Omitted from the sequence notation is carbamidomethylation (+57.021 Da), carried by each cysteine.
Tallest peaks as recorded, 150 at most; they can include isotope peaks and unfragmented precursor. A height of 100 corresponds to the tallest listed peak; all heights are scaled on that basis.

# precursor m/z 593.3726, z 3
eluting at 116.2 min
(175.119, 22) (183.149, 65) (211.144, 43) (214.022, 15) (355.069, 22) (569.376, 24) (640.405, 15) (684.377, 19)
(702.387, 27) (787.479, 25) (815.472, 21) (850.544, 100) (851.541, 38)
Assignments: y1 +R at 175.119, y5 at 569.376, y6 +A at 640.405, y8 +PI at 850.544, b6 at 702.387, b7 +I at 815.472, b6-H2O at 684.377, a7 at 787.479, internal LP-CO at 183.149, internal LP at 211.144, y8 13C at 851.541
What it could be:
1) RFPSLTILPIAPLLAR - 0.90
Elemental formula: C85H144N22O19
Precursor mass error: -1.0 ppm
Measured neutral mass: 1777.096 Da

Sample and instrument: This sample is of Microbacterium sp. LEw-1055 origin. The enzyme used for digestion was trypsin. Instrument = Q Exactive HF.